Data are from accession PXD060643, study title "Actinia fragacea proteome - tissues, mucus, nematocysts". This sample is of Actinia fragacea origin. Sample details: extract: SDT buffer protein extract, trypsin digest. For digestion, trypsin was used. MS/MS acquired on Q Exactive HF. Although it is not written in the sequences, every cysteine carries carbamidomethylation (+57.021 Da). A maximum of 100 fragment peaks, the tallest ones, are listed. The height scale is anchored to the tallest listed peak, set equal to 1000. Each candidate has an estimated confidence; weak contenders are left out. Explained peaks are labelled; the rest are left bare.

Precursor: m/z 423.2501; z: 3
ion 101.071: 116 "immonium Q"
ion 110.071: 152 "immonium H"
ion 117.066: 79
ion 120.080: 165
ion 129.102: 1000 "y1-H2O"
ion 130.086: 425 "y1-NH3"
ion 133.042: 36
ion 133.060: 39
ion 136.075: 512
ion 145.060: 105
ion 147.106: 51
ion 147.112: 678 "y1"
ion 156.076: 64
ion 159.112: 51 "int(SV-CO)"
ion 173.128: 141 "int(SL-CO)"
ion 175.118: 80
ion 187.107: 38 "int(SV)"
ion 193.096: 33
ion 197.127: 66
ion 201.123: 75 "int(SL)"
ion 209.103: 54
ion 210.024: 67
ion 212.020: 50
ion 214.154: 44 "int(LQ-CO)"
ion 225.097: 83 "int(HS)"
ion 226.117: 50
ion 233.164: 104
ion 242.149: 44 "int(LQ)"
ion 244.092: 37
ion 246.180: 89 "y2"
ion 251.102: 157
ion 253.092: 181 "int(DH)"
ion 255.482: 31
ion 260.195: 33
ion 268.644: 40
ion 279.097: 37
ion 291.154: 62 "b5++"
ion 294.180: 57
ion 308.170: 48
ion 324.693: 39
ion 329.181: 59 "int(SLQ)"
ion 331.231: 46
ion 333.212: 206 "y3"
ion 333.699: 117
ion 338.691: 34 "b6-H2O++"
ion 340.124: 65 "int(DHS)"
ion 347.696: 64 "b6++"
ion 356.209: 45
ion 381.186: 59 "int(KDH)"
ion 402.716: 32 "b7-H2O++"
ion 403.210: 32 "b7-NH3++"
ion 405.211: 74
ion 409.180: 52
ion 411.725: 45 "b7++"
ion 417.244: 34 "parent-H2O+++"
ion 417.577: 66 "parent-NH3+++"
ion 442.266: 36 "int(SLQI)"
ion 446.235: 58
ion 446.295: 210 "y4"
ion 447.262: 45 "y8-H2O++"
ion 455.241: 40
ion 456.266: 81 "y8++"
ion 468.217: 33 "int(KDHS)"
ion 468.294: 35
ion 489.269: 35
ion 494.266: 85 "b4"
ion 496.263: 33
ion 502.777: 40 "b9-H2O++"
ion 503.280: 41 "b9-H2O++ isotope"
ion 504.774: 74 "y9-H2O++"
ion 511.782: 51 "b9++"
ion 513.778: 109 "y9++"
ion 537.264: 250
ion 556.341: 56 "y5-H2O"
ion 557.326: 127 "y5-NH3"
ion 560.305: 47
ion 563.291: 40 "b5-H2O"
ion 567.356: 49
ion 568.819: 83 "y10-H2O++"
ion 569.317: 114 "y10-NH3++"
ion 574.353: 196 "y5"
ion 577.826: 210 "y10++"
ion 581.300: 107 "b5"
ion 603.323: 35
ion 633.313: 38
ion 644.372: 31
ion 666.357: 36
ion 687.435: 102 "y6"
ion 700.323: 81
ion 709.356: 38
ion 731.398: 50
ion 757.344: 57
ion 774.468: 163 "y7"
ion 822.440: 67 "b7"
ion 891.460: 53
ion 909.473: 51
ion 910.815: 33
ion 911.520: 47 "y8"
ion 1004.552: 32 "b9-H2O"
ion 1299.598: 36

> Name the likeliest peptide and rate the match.
1. LKDHSLQISVK, very high

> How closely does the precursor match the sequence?
Computed m/z 423.2505, giving -0.9 ppm error.